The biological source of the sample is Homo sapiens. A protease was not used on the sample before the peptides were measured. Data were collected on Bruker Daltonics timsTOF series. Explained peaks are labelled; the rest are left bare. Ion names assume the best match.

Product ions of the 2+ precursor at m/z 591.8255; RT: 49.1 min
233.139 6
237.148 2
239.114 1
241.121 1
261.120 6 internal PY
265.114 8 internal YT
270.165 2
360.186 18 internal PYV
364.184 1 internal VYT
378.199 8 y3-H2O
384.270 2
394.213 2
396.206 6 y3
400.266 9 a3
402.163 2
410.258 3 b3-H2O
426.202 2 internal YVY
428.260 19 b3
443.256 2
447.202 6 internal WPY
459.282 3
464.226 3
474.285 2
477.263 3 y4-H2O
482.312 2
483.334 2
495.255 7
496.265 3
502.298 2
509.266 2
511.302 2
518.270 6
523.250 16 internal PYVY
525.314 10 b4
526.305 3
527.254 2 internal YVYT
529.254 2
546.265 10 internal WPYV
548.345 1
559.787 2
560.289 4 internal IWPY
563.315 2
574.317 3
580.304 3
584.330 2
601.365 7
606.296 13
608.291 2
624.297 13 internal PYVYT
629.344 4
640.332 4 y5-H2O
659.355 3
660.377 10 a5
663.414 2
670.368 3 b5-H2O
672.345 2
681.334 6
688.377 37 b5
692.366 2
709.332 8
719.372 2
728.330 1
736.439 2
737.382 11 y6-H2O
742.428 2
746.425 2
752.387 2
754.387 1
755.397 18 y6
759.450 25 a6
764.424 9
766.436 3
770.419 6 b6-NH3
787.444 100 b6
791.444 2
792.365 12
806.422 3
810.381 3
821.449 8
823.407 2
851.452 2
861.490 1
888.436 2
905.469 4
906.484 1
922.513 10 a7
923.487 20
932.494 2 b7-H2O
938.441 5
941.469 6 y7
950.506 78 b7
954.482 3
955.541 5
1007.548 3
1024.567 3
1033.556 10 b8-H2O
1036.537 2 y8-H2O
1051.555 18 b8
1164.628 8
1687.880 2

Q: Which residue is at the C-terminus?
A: Leucine or isoleucine (L/I)

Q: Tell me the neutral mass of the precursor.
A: 1181.636 Da = 2 × (m/z − 1.00728).

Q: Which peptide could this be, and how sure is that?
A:
  KIWPYVYTL | very strong

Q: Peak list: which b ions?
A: b3, b4, b5, b6, b7 and b8.

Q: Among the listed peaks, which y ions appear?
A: y3, y6 and y7.